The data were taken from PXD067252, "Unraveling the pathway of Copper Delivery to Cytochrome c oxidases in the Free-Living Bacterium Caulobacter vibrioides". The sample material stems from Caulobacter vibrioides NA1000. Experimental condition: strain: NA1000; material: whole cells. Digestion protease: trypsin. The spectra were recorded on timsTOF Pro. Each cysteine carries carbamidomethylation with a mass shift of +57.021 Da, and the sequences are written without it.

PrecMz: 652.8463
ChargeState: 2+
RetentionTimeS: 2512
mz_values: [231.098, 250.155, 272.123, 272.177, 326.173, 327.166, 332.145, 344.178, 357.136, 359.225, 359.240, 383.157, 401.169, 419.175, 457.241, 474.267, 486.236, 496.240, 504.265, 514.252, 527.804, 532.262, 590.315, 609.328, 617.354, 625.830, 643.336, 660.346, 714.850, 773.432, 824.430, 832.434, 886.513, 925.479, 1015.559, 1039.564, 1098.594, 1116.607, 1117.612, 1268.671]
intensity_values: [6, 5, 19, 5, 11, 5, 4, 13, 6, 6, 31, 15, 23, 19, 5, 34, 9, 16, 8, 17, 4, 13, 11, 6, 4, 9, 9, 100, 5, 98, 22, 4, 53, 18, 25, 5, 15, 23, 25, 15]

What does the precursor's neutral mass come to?
Neutral mass: 1303.678 Da; formula: (m/z − 1.00728) × 2.

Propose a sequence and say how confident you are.
STTELLWDAIR [firm]

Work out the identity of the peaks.
- 231.098: int. TE
- 272.123: b3-H2O
- 332.145: int. TTE
- 359.240: y3
- 401.169: b4-H2O
- 419.175: b4
- 457.241: y4-NH3
- 474.267: y4
- 486.236: int. LWDA
- 504.265: a5
- 514.252: b5-H2O
- 532.262: b5
- 609.328: y10(2+)
- 660.346: y5
- 773.432: y6
- 886.513: y7
- 1015.559: y8
- 1098.594: y9-H2O
- 1116.607: y9
- 1117.612: y9 isotope

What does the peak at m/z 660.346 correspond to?
m/z 660.346 represents y5, namely the last 5 residues (WDAIR), charge 1+.

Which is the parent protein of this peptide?
DNA translocase FtsK (ftsK, Q9A262), residues 8 to 18.

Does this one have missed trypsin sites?
No missed sites.